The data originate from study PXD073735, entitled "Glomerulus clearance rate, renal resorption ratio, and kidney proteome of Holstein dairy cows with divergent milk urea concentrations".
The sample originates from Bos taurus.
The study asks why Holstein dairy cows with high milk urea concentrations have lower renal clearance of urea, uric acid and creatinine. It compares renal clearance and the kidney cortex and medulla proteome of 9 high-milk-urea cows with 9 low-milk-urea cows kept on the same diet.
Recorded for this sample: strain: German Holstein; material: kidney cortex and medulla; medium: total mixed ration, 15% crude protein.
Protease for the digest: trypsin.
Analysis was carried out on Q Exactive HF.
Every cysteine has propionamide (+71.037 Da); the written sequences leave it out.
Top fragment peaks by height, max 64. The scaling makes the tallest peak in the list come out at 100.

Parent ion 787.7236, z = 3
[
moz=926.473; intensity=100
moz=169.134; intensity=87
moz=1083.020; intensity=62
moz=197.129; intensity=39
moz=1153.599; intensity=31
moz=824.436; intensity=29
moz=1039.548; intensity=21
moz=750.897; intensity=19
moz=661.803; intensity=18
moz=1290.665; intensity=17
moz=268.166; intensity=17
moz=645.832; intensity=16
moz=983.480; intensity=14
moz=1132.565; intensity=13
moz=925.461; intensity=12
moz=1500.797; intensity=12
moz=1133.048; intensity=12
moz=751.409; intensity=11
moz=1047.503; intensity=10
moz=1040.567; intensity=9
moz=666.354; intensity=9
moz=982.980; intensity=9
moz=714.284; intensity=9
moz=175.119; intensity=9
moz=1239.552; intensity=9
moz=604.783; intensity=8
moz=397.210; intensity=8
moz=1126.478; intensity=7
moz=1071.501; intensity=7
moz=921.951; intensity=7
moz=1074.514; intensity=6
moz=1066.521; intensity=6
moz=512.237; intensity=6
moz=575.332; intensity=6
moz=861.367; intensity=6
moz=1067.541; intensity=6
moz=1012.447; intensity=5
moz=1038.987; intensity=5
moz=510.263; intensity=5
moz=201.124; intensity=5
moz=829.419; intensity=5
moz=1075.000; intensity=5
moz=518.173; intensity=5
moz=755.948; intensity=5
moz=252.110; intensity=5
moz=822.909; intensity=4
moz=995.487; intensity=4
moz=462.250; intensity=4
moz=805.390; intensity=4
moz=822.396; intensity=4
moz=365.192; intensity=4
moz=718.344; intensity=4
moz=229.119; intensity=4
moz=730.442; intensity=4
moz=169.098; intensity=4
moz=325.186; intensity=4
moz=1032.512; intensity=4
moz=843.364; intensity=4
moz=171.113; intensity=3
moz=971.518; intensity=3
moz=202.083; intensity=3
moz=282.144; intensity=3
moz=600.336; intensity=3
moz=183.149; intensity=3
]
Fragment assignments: {"169.134": "a2", "171.113": "internal VA", "175.119": "y1", "197.129": "b2", "252.110": "internal HN", "268.166": "b3", "325.186": "internal NLP", "365.192": "internal IHN", "397.210": "b4", "510.263": "y4", "512.237": "b5", "575.332": "internal PIHNL", "604.783": "b11²⁺", "645.832": "y11²⁺", "661.803": "b12²⁺", "666.354": "y6", "718.344": "b13²⁺", "750.897": "y13²⁺", "824.436": "y14²⁺", "829.419": "y7", "861.367": "b8", "925.461": "y16²⁺", "926.473": "y8", "982.980": "y17²⁺", "983.480": "y17²⁺ iso1", "1038.987": "y18-NH3²⁺", "1039.548": "y9", "1047.503": "y18²⁺", "1071.501": "b10", "1074.514": "y19-NH3²⁺", "1083.020": "y19²⁺", "1132.565": "y20²⁺", "1153.599": "y10", "1290.665": "y11", "1500.797": "y13"}
Proposed peptides:
  PVAEDSDFPIHNLPYGVFSTR: 99%
Modifications: none | Formula: C108H157N27O33 | Precursor mass error: +2.2 ppm | Bond coverage: 15 of 20 | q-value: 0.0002 | From protein: Fumarylacetoacetase (FAH, A5PKH3) | Residues: 5-25 | Taxon: Bos taurus